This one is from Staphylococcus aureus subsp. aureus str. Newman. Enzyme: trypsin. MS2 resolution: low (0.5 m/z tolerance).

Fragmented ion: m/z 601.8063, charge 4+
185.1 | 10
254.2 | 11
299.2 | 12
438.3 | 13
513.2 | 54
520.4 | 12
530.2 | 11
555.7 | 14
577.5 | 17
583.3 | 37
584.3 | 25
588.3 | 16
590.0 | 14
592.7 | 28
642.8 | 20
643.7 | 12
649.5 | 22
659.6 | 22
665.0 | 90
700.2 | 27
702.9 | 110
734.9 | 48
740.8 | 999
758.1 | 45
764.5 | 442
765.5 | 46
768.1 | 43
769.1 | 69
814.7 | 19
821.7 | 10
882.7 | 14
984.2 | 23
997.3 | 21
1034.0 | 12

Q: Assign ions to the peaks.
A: 642.8: y10(2+), 649.5: y5, 665.0: y16(3+), 700.2: y11(2+), 702.9: y17(3+), 740.8: y18(3+), 758.1: y12(2+), 764.5: y19(3+), 997.3: y16(2+)

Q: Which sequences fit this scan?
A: LANINDK[+8.0142]LDDMYDLIEHEVK[+8.0142] (0.99)

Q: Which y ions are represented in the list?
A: y5, y10, y11, y12, y16, y17, y18 and y19.

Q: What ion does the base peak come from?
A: The ion observed at m/z 740.8 is y18(3+). It represents the last 18 residues (NINDKLDDMYDLIEHEVK), charge 3+.

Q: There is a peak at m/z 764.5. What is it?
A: m/z 764.5, ion y19(3+), the last 19 residues (ANINDKLDDMYDLIEHEVK), charge 3+.